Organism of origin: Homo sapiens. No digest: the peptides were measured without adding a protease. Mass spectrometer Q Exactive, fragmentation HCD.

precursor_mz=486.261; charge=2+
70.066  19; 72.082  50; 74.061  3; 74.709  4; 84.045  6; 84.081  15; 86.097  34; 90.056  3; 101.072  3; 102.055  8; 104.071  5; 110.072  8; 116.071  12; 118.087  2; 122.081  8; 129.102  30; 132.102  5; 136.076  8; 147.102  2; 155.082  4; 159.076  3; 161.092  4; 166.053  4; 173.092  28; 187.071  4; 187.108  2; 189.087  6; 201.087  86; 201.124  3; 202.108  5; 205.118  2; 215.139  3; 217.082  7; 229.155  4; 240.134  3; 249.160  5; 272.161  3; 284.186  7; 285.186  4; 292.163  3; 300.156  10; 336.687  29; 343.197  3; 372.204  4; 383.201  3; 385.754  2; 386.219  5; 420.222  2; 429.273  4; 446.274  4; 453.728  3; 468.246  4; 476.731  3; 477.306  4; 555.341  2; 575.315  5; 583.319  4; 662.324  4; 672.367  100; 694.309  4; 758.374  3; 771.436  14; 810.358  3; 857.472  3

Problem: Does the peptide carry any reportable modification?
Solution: No modifications to list.

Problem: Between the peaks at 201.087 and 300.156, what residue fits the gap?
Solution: The two peaks differ by 99.069; this matches valine (V), residue mass 99.068.

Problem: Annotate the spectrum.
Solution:
  672.367 y6
  201.087 b2
  72.082 V immonium
  336.687 y6^2+
  173.092 a2
  70.066 P immonium
  771.436 y7
  300.156 b3
  102.055 E immonium
  84.045 E-H2O immonium
  386.219 y7^2+
  575.315 y5
  446.274 y4
  583.319 int(PERTV)
  74.061 T immonium
  201.124 int(TV)
  272.161 a3
  90.056 y1
  383.201 b7-H2O^2+

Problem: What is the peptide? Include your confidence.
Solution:
  AEVPERTVA - 0.98

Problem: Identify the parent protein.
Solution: Protein PEAK3 (PEAK3, Q6ZS72), residues 255 to 263.

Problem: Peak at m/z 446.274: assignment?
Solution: That peak, m/z 446.274, is y4: the last 4 residues (RTVA), charge 1+.

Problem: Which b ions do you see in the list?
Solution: b2 and b3.

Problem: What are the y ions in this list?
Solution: y1, y4, y5, y6 and y7.